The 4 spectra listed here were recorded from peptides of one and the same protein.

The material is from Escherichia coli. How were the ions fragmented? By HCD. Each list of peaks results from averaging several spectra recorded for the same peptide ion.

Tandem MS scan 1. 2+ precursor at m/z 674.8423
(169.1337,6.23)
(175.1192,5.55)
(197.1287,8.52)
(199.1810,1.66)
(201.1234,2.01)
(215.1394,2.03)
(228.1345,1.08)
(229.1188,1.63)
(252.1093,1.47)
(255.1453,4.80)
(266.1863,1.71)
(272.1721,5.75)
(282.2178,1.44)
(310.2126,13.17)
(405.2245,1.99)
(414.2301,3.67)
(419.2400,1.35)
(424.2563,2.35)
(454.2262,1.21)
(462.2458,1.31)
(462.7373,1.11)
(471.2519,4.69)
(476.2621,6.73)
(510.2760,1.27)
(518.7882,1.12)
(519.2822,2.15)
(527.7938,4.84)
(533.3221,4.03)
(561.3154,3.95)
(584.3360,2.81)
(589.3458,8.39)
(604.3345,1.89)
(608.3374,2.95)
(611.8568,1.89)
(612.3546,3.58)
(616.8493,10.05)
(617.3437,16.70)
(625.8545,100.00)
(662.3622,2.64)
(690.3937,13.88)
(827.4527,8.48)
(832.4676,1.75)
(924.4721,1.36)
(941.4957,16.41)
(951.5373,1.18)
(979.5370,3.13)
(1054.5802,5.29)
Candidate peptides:
1. T(+79.97)ILNHTLGFPR, confident
Fragment assignments: 625.85 is precursor-98^2, 941.50 is y8, 690.39 is y6, 310.21 is b3-98, 197.13 is b2-98, 827.45 is y7, 589.35 is y5, 476.26 is y4, 272.17 is y2, 175.12 is y1, 1054.58 is y9, 527.79 is y9^2, 255.15 is y2-17, 471.25 is y8^2, 561.32 is b5-98, 414.23 is y7^2, 979.54 is b9-98, 584.34 is y10^2, 662.36 is b6-98, 424.26 is b4-98, 519.28 is y9-17^2, 215.14 is internal-TL, 405.22 is y7-18^2, 832.47 is b8-98, 252.11 is internal-NH, 924.47 is y8-17, 419.24 is y3, 462.25 is y8-18^2, 518.79 is y9-18^2, 462.74 is y8-17^2, 228.13 is internal-LN

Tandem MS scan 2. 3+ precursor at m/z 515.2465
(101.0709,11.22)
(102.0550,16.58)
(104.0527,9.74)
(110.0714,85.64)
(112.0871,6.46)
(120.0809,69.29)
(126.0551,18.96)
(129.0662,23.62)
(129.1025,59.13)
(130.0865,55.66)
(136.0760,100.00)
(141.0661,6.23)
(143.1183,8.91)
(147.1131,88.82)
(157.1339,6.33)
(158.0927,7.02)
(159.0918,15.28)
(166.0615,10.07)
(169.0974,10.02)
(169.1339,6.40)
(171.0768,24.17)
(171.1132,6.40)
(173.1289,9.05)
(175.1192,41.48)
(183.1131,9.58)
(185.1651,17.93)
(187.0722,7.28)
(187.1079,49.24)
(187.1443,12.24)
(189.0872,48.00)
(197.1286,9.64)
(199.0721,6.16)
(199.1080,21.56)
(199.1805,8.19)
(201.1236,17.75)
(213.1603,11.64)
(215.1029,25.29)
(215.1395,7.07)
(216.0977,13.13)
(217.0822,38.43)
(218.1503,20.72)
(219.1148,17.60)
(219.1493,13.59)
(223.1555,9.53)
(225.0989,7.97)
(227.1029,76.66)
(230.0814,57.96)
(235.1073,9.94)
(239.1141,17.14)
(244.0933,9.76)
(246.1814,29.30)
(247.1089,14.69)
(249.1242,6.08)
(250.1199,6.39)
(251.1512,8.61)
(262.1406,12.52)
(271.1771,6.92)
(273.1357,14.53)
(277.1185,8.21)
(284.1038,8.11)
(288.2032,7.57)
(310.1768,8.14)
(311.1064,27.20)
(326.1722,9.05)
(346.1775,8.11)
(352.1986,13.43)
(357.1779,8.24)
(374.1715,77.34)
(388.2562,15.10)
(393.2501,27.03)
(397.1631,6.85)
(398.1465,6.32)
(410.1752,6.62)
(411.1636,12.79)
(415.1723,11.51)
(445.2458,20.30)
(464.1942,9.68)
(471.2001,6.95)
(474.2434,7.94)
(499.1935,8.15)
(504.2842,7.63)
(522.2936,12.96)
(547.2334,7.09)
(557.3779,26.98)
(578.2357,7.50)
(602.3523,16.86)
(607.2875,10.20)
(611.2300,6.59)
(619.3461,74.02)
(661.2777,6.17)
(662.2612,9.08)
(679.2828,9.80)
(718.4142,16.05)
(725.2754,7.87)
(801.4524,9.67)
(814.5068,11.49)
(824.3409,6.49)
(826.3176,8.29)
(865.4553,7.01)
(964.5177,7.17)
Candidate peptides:
1. TNYHYM(+15.99)VPEFVK, confident
Fragment assignments: 136.08 is immonium Y, 147.11 is y1, 110.07 is immonium H, 374.17 is internal-PEF, 619.35 is y5, 120.08 is immonium F, 129.10 is y1-18, 130.09 is y1-17, 246.18 is y2, 393.25 is y3, 102.06 is immonium E, 718.41 is y6, 216.10 is b2, 522.29 is y4, 415.17 is internal-NYH, 679.28 is b5, 104.05 is immonium M, 464.19 is internal-YHY, 801.45 is y7-64, 197.13 is y3^2, 662.26 is b5-17, 326.17 is internal-VPE, 826.32 is b6, 499.19 is b4-17, 310.18 is y5^2, 504.28 is y4-18, 578.24 is internal-NYHY, 964.52 is y8-64, 547.23 is internal-HYM(+15.99)V, 865.46 is y7, 410.18 is internal-YM(+15.99)V, 611.23 is internal-YHYM(+15.99), 661.28 is b5-18, 199.07 is b2-17

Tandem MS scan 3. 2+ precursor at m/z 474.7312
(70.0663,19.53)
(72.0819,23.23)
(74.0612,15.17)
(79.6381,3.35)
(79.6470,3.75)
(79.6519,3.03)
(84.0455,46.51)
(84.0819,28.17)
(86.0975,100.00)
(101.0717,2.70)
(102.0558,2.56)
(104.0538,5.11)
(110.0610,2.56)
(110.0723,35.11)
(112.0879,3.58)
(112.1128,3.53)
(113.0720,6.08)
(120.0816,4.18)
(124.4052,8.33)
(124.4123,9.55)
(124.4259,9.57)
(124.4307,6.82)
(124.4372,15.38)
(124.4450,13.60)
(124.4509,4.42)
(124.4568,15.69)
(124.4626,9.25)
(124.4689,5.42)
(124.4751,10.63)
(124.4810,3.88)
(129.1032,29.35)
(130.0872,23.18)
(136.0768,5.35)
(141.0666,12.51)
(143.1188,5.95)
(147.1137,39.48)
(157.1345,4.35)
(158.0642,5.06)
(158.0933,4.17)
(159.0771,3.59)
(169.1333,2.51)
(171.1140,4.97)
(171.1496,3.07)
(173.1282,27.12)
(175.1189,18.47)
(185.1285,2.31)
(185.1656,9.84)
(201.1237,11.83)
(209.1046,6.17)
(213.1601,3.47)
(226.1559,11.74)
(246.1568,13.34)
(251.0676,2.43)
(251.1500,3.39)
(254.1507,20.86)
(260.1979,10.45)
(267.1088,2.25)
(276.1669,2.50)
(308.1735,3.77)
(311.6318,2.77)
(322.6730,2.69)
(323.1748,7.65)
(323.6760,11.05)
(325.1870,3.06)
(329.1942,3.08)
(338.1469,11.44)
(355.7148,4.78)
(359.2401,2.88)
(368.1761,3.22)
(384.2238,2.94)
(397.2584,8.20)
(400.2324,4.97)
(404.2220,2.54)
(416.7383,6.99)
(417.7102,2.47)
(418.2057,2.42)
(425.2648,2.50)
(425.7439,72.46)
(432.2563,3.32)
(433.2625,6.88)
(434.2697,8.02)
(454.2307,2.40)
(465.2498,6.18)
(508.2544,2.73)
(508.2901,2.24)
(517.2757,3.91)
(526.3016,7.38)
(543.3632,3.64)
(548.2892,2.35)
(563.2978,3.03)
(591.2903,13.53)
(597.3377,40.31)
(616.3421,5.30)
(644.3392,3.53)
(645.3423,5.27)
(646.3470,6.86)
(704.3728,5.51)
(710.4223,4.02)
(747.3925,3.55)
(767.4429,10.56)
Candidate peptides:
1. T(+79.97)GIAEHIK, confident
Fragment assignments: 86.10 is immonium L/I, 425.74 is precursor-98^2, 84.05 is immonium E-18, 597.34 is y5, 147.11 is y1, 110.07 is immonium H, 129.10 is y1-18, 84.08 is immonium K-17, 130.09 is y1-17, 254.15 is b3-98, 591.29 is b6-98, 141.07 is b2-98, 338.15 is internal-AEH, 767.44 is y7, 260.20 is y2, 397.26 is y3, 526.30 is y4, 143.12 is internal-GI-28, 704.37 is b7-98, 171.11 is internal-GI, 355.71 is y6^2, 157.13 is internal-IA-28, 710.42 is y6, 251.15 is internal-HI, 325.19 is b4-98, 384.22 is y7^2, 102.06 is immonium E, 454.23 is b5-98, 185.13 is internal-IA, 267.11 is internal-EH, 508.29 is y4-18

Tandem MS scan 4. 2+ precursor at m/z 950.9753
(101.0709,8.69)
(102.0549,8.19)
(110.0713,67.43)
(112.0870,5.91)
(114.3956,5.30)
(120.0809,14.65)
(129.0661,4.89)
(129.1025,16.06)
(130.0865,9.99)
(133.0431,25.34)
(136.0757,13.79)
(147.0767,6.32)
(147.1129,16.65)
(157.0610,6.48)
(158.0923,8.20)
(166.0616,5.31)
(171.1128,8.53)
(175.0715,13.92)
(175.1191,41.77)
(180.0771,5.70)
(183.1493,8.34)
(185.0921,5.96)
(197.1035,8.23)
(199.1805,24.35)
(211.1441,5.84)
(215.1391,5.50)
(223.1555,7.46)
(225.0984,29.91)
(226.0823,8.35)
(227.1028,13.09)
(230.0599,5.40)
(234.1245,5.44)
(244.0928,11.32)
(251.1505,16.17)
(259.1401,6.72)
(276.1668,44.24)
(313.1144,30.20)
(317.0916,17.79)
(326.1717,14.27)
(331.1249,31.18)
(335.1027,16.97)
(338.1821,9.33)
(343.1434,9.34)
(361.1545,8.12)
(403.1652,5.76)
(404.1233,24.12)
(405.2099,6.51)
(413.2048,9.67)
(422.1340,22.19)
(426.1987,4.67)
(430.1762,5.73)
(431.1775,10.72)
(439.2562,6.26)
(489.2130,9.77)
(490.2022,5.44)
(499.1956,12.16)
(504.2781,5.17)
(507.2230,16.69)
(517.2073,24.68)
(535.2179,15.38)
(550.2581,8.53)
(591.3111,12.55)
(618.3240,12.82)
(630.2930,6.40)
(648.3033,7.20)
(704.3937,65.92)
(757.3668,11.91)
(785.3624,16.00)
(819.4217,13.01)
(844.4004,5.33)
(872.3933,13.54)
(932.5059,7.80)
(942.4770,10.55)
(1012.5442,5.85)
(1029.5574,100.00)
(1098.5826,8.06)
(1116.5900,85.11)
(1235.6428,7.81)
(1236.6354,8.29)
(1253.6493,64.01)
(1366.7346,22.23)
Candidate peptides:
1. SSC(+57.02)SLLHSPIDLSVETR, confident
Fragment assignments: 1029.56 is y9, 1116.59 is y10, 110.07 is immonium H, 704.39 is y6, 1253.65 is y11, 276.17 is y2, 175.12 is y1, 225.10 is internal-HS, 133.04 is immonium C(cam), 517.21 is b5-18, 404.12 is b4-18, 1366.73 is y12, 422.13 is b4, 317.09 is b3-18, 335.10 is b3, 507.22 is a5, 251.15 is internal-LH, 785.36 is b7, 535.22 is b5, 326.17 is internal-PID, 175.07 is b2, 872.39 is b8, 819.42 is y7, 618.32 is y11-18^2, 591.31 is y5, 757.37 is a7, 413.20 is internal-SPID, 343.14 is internal-C(+57.02)SL-18, 338.18 is internal-LHS, 183.15 is internal-PI-28, 1236.64 is y11-18+i, 197.10 is internal-HS-28, 158.09 is y1-17, 102.05 is immonium E, 361.15 is internal-C(+57.02)SL, 1098.58 is y10-18, 1235.64 is y11-18, 932.51 is y8, 223.16 is internal-LH-28, 648.30 is b6, 259.14 is y2-17, 405.21 is y3, 157.06 is b2-18, 630.29 is b6-18, 147.08 is a2, 439.26 is internal-PIDL, 185.09 is internal-SP, 112.09 is immonium R-17, 211.14 is internal-PI, 844.40 is a8, 504.28 is y4

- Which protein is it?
  5-methyltetrahydropteroyltriglutamate--homocysteine methyltransferase (metE, P25665).

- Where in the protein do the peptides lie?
  TILNHTLGFPR (2-12), TNYHYMVPEFVK (121-132), SSCSLLHSPIDLSVETR (321-337), TGIAEHIK (459-466).

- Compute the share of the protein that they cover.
  6% of the protein: 48 of 753 residues.